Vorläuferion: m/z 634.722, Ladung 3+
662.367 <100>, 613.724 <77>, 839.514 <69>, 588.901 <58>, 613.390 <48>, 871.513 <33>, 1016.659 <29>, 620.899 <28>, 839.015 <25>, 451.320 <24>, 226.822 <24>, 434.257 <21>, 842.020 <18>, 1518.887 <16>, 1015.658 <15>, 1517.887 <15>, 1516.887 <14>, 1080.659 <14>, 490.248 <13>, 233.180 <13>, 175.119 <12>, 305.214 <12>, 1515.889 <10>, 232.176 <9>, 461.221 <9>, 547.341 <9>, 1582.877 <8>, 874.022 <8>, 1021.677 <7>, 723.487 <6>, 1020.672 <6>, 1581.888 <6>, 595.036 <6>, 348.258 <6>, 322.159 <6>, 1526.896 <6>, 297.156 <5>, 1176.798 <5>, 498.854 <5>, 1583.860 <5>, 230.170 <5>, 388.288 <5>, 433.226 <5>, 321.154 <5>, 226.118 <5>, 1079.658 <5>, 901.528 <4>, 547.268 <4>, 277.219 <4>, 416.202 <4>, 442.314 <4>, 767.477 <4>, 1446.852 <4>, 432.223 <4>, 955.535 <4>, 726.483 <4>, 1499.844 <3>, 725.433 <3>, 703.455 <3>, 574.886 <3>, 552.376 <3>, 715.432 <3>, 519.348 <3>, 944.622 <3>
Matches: {"(tmtpro)-ELDPM(ox)IK(tmtpro)K(tmtpro)": 0.50, "(tmtpro)-ELDPM(ox)LK(tmtpro)K(tmtpro)": 0.50}
Annotated peaks under the best match: 305.214 is whole tag, 434.257 is b1, 442.314 is y2++, 451.320 is y1, 498.854 is y3++, 519.348 is a2, 547.341 is b2, 588.901 is y5-CH4SO++, 613.390 is p-CH4SO+++, 613.724 is p-CH4SO+++ 13C, 620.899 is y5++, 662.367 is b3, 955.535 is b6-CH4SO, 1176.798 is y5-CH4SO

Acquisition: The sample was digested using trypsin. Acquisition was done on Orbitrap Fusion Lumos.